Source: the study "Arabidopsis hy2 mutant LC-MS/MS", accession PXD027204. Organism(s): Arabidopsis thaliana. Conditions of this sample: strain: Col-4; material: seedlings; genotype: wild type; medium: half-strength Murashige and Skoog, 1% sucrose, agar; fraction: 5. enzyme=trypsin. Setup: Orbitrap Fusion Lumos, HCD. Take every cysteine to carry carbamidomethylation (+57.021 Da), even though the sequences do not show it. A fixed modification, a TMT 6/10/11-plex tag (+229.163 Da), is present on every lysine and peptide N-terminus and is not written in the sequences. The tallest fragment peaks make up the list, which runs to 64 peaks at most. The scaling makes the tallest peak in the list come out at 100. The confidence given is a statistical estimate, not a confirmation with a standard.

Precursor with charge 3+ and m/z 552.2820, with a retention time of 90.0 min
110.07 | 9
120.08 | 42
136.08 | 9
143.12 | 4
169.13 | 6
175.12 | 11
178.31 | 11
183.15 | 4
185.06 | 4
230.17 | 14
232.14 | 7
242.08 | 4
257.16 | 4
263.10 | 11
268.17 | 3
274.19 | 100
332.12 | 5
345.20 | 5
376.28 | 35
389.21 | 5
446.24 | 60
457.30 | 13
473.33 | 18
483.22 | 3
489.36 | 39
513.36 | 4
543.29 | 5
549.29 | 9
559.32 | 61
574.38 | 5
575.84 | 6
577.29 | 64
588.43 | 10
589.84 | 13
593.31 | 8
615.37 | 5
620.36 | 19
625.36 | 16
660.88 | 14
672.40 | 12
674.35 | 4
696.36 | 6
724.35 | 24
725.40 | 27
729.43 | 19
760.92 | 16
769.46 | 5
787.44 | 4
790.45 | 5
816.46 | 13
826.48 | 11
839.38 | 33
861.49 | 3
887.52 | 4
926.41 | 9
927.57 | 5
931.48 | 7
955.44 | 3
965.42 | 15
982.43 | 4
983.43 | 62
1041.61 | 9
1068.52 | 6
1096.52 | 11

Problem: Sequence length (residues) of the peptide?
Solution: 13 residues in total.

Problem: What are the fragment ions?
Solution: y(1)+ +R (175.12); y(2)+ +V (274.19); y(3)+ +D (389.21); y(5)+ +LG (559.32); y(6)+ +L (672.40); y(7)+ +G (729.43); y(8)+ +S (816.46); y(9)+ +D (931.48); b(1)+ +D (345.20); b(3)+ +TM (577.29); b(4)+ +F (724.35); b(5)+ +D (839.38); b(6)+ +S (926.41); b(7)+ +G (983.43); b(8)+ +L (1096.52); y(2)-NH3+ (257.16); b(7)-H2O+ (965.42); a(3)+ (549.29); a(4)+ (696.36); a(7)+ (955.44); a(8)+ (1068.52); int(FD) (263.10); immonium F (120.08); whole tag (230.17)

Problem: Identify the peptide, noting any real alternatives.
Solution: DTMFDSGLLGDVR [very strong, 99%]
Probably mixed in: ALVTALENHAAEAPVLK/4 at m/z 552.08, with y(1)+ (376.28); y(2)+ (489.36); b(3)+ (513.36); y(3)+ (588.43); b(7)+ (927.57); b(8)+ (1041.61)